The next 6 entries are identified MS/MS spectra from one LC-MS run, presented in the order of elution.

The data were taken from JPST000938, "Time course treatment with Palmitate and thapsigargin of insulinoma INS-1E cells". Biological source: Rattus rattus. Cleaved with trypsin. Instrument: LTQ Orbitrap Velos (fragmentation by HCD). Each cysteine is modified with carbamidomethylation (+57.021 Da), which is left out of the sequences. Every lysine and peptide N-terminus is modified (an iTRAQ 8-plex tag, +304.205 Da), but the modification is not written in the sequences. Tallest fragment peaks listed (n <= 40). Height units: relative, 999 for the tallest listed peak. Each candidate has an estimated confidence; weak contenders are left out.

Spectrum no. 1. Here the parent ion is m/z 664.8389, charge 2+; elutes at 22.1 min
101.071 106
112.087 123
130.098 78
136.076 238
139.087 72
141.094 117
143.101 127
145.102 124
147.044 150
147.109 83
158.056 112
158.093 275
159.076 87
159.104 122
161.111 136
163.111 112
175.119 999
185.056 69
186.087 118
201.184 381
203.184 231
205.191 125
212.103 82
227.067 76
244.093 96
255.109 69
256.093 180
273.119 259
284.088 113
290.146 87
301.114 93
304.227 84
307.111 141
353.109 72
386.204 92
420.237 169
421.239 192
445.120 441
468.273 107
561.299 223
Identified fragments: y1 = 175.119, y2 = 290.146, y5 = 561.299, b1 = 468.273, y1-NH3 = 158.093, y2-NH3 = 273.119, y3-NH3 = 386.204, internal GQD = 301.114, imm(Q) = 101.071, imm(R-NH3) = 112.087, imm(Y) = 136.076
Putative IDs:
1. YGQDSALDR [99%]
Monoisotopic mass: 1327.6675 Da | Backbone bonds with an ion: 4 of 8

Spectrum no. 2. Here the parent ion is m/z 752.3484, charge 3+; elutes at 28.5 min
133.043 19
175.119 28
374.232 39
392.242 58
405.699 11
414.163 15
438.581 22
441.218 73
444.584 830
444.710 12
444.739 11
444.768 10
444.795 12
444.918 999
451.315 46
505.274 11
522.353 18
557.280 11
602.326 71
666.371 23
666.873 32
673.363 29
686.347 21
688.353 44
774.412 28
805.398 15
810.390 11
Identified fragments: y1 = 175.119, y5 = 505.274, y6 = 602.326, y7 = 673.363, y8 = 774.412, b1 = 392.242, b5 = 805.398, imm(C(cam)) = 133.043
Putative IDs:
1. SPSNDCLDCQTAPSSGVR [90%]
Monoisotopic mass: 2254.0261 Da | Backbone bonds with an ion: 7 of 17

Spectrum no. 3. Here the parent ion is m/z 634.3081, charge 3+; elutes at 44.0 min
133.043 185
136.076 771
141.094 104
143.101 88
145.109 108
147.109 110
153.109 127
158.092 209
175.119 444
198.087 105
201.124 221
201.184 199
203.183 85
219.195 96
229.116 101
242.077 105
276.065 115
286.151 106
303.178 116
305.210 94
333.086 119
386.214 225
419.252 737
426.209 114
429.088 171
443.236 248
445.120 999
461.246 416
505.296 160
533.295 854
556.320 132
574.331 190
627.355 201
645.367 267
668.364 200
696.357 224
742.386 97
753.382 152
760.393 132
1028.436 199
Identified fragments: y1 = 175.119, y3 = 303.178, y5 = 461.246, y6 = 574.331, y7 = 645.367, y8 = 760.393, b1 = 419.252, b2 = 533.295, b3 = 696.357, b4 = 753.382, b6 = 1028.436, y1-NH3 = 158.092, y3-NH3 = 286.151, y4-H2O = 386.214, y5-H2O = 443.236, y6-H2O = 556.320, y7-H2O = 627.355, y8-H2O = 742.386, a2 = 505.296, a3 = 668.364, internal DL-CO = 201.124, internal DL = 229.116, internal CD = 276.065, internal GCD = 333.086, imm(C(cam)) = 133.043, imm(Y) = 136.076, intact tag = 305.210
Putative IDs:
1. NNYGCDLDALGTGAR [99%]
Monoisotopic mass: 1899.9052 Da | Backbone bonds with an ion: 11 of 14

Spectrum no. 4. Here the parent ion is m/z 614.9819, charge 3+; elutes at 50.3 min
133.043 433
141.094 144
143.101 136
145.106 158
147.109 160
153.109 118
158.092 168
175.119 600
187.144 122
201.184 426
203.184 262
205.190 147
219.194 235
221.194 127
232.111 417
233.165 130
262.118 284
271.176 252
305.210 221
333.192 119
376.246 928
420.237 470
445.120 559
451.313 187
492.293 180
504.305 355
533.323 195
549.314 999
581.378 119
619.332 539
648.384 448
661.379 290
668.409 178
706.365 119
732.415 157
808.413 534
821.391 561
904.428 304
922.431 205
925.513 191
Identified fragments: y1 = 175.119, y4 = 492.293, y5 = 549.314, y6 = 648.384, y7 = 808.413, b1 = 376.246, b2 = 504.305, b3 = 619.332, b4 = 706.365, b5 = 821.391, b6 = 922.431, y1-NH3 = 158.092, y2-NH3 = 271.176, b6-H2O = 904.428, internal GGF = 262.118, imm(C(cam)) = 133.043, intact tag = 305.210
Putative IDs:
1. AQDSDTLCVGGFIR [99%]
Monoisotopic mass: 1841.9249 Da | Backbone bonds with an ion: 11 of 13

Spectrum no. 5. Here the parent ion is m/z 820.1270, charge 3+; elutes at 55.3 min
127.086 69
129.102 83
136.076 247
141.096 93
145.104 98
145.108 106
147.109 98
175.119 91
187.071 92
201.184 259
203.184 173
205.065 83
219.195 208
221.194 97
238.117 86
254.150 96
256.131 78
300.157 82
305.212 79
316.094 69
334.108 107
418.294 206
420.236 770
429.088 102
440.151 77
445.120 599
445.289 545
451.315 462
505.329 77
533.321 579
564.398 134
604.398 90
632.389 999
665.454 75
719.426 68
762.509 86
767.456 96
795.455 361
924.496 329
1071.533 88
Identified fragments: y1 = 451.315, y2 = 564.398, y3 = 665.454, y4 = 762.509, b1 = 420.236, b2 = 533.321, b3 = 632.389, b4 = 795.455, b5 = 924.496, b6 = 1071.533, a2 = 505.329, a3 = 604.398, a4 = 767.456, internal GE = 187.071, internal M[+15.9949]G = 205.065, internal GPT-H2O = 238.117, internal GPT = 256.131, internal GEL = 300.157, internal EM[+15.9949]G-H2O = 316.094, internal EM[+15.9949]G = 334.108, internal YEM[+15.9949] = 440.151, imm(Y) = 136.076, intact tag = 305.212
Putative IDs:
1. DIVYEM[+15.9949]GELGVLGPTIK [99%]
Monoisotopic mass: 2457.3650 Da | Backbone bonds with an ion: 10 of 16

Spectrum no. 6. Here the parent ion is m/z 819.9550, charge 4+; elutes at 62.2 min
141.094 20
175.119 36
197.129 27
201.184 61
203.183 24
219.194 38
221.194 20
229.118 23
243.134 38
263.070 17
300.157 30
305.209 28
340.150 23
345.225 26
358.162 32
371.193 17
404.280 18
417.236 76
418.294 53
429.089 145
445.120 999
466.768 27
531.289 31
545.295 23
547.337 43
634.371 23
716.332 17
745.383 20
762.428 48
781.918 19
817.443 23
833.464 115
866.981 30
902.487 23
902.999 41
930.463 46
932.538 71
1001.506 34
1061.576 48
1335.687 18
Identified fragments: y1 = 175.119, y3 = 345.225, y5 = 545.295, y7 = 745.383, y9 = 930.463, y10 = 1001.506, y12^2 = 781.918, y13^2 = 817.443, y14^2 = 866.981, y15^2 = 902.487, b1 = 418.294, b2 = 547.337, b3 = 634.371, b4 = 762.428, b5 = 833.464, b6 = 932.538, b7 = 1061.576, y4-NH3^2 = 229.118, internal AVE = 300.157, internal ELD-H2O = 340.150, internal ELD = 358.162, internal DALA = 371.193, intact tag = 305.209, y15^2+i = 902.999
Putative IDs:
1. LESQAVELDALAVAEKAGQAEAEGLR [99%]
Monoisotopic mass: 3275.7823 Da | Backbone bonds with an ion: 17 of 25